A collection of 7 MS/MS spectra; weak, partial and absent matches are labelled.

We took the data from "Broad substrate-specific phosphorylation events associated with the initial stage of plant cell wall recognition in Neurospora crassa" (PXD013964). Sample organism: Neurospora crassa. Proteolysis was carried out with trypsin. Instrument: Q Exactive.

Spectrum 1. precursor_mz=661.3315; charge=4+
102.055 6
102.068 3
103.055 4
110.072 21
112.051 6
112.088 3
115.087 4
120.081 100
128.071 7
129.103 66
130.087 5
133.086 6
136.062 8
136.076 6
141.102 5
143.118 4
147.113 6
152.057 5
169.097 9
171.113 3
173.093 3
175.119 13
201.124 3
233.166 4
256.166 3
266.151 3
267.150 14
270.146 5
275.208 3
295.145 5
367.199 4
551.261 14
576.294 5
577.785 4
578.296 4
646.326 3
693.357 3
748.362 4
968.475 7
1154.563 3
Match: KIPPATPSAALFGHSVGS(+79.97)YKGTSMR at M+2 35%; else KIPPATPSAALFGHS(+79.97)VGSYKGTSMR at M+2 10%; else something else 55%
What each peak is under the best match:
mz,ion
110.07,imm H
112.09,imm R-NH3
120.08,imm F
136.08,imm Y
141.10,internal-PA-CO
169.10,internal-PA
173.09,internal-AT
175.12,y1
256.17,internal-AAL
266.15,internal-PPA
270.15,internal-PAT
367.20,internal-PPAT
551.26,y5
577.79,y11-H3PO4^2
646.33,y12-H3PO4^2
748.36,y14-H3PO4^2
968.48,y9-H3PO4
1154.56,y11-H3PO4

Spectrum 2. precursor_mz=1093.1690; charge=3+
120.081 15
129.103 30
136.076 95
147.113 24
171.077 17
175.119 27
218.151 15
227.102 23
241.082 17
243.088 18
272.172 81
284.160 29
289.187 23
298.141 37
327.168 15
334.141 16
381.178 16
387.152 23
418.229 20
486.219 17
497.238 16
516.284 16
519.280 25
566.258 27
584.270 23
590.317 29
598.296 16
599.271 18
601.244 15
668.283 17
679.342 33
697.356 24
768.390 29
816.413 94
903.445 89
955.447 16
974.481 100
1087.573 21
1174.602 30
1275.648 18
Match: TS(+79.97)ISSGSIAQASTYSGSTAYTSIASPEATEAAK at M+2 25%; else TSISSGS(+79.97)IAQASTYSGSTAYTSIASPEATEAAK at M+2 15%; else TSISS(+79.97)GSIAQASTYSGSTAYTSIASPEATEAAK at M+2 10%; else T(+79.97)SISSGSIAQASTYSGSTAYTSIASPEATEAAK at M+2 10%; else something else 40%
What each peak is under the best match:
mz,ion
129.10,y1-H2O
136.08,imm Y
147.11,y1
171.08,b2-H3PO4
218.15,y2
227.10,internal-PE
284.16,b3-H3PO4
289.19,y3
298.14,internal-PEA
418.23,y4
519.28,y5
590.32,y6
599.27,internal-PEATEA
816.41,y8
903.45,y9
974.48,y10
1087.57,y11
1174.60,y12
1275.65,y13

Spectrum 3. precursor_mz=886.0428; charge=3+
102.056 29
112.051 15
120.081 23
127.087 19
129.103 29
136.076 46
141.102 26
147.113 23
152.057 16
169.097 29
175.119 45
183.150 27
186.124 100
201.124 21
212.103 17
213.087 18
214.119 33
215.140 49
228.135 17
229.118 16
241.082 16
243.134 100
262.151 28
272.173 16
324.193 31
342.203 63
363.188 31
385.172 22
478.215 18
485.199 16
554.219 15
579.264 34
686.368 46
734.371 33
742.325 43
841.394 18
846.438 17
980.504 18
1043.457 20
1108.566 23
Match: ELVVPDTGNSY(+79.97)VEESDVYTDSEK at M+1 40%; else ELVVPDTGNS(+79.97)YVEESDVYTDSEK at M+1 20%; else ELVVPDTGN(+0.98)S(+79.97)YVEESDVYTDSEK 15%; else ELVVPDT(+79.97)GNSYVEESDVYTDSEK at M+1 10%; else something else 15%
What each peak is under the best match:
mz,ion
102.06,a1
129.10,y1-H2O
136.08,imm Y
147.11,y1
201.12,internal-VE-CO
213.09,internal-PD
215.14,a2
229.12,internal-VE
243.13,b2
324.19,b3-H2O
342.20,b3
363.19,y3
478.22,y4
485.20,internal-PDTGN
579.26,y5
742.33,y6
841.39,y7
1043.46,y9

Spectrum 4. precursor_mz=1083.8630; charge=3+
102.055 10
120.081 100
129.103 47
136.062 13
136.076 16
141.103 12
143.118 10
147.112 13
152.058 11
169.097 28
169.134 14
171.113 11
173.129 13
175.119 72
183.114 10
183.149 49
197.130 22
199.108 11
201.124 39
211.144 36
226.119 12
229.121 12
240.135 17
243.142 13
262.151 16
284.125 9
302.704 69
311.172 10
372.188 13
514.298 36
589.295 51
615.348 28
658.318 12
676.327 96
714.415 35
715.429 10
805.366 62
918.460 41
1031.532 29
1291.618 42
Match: NKEPGTAS(+79.97)PSQVTPIVASIEMLLESPTESR at M+1 60%; else NKEPGTASPSQVT(+79.97)PIVASIEMLLESPTESR at M+1 10%; else NKEPGT(+79.97)ASPSQVTPIVASIEMLLESPTESR at M+1 10%; else NKEPGTASPS(+79.97)QVTPIVASIEMLLESPTESR at M+1 5%
What each peak is under the best match:
mz,ion
102.06,imm E
175.12,y1
226.12,b2-NH3
243.14,b2
262.15,y2
284.13,internal-EPG
372.19,b3
589.30,y5
658.32,y6-H2O
676.33,y6
805.37,y7
918.46,y8
1031.53,y9
1291.62,y11

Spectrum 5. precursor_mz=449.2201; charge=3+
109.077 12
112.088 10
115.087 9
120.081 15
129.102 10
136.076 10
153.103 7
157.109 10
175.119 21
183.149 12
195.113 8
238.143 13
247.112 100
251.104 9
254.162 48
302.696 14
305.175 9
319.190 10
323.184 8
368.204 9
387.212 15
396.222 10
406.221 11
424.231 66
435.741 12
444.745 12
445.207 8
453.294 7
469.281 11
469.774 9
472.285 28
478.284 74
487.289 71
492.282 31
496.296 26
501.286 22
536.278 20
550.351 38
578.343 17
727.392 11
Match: RPS(+79.97)TPGGRPIPM 50%; else RPST(+79.97)PGGRPIPM 45%
What each peak is under the best match:
mz,ion
112.09,imm R-NH3
247.11,y2
254.16,b2
323.18,b3-H3PO4
368.20,internal-PGGR
396.22,b8-H3PO4^2
424.23,b4-H3PO4
444.75,b9-H3PO4^2
445.21,b8^2
501.29,b10-H3PO4^2
578.34,internal-PGGRPI
727.39,y7

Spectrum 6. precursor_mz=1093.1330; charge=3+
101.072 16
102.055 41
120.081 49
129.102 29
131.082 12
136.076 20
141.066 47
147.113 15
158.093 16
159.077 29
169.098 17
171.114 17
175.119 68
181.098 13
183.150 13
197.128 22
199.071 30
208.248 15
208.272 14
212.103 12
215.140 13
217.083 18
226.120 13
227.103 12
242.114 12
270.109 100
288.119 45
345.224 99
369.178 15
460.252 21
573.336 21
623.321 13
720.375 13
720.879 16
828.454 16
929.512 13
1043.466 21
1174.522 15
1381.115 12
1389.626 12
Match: ASELGGSETPDRAQNDDFDDETS(+79.97)SVIDGLR at M+1 45%; else ASELGGSETPDRAQNDDFDDETSS(+79.97)VIDGLR at M+1 40%; else something else 15%
What each peak is under the best match:
mz,ion
101.07,imm Q
102.06,imm E
120.08,imm F
131.08,a2
141.07,b2-H2O
158.09,y1-NH3
159.08,b2
171.11,internal-LG
175.12,y1
199.07,internal-SE-H2O
217.08,internal-SE
270.11,b3-H2O
288.12,b3
345.22,y3
460.25,y4
573.34,y5
828.45,y8-H3PO4
929.51,y9-H3PO4

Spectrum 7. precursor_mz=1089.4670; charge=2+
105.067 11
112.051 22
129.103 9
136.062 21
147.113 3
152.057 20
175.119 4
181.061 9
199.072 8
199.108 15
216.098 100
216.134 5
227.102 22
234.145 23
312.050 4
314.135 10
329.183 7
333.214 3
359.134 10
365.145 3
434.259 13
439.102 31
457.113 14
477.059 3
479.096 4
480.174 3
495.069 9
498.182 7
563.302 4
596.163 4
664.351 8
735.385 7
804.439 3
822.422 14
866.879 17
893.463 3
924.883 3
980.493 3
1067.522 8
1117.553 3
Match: SQIPESS(+79.97)DGESSASATETVSK at M+1 60%; else SQIPES(+79.97)SDGESSASATETVSK at M+1 35%
What each peak is under the best match:
mz,ion
129.10,y1-H2O
147.11,y1
199.07,b2-NH3
199.11,internal-PE-CO
216.10,b2
216.13,y2-H2O
227.10,internal-PE
234.15,y2
314.14,internal-PES
329.18,b3
333.21,y3
434.26,y4
563.30,y5
596.16,internal-PESS(+79.97)D
664.35,y6
735.39,y7
822.42,y8
893.46,y9
924.88,y18^2
980.49,y10
1067.52,y11